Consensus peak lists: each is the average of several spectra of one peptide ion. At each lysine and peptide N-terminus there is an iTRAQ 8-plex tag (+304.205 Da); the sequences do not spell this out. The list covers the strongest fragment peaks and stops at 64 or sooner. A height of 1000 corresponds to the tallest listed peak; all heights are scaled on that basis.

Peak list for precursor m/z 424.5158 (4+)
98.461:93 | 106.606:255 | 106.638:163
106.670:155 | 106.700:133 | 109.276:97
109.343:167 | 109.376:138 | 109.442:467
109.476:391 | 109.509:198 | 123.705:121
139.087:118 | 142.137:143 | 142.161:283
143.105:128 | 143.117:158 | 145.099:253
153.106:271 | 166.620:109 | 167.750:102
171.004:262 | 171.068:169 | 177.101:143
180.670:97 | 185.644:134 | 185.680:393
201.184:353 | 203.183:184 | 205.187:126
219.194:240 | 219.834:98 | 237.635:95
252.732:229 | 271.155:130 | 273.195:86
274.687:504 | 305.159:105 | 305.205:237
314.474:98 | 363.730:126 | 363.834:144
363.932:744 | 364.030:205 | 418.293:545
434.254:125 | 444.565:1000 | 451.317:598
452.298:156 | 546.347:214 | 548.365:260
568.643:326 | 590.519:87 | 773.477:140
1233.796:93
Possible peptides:
1. IQGIGAGFVPK [0.99]
Matched intensity: 20%
Bond coverage: 5 of 10
Organism: Arabidopsis thaliana
Order taken from the database: G3-G5, A6-V9
Assignments:
451.317  y1+
548.365  y2+
274.687  y2++
418.293  b1+
546.347  b2+
773.477  b5+
305.205  whole tag

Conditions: Species of origin: Arabidopsis thaliana. Fragment ions were generated by HCD.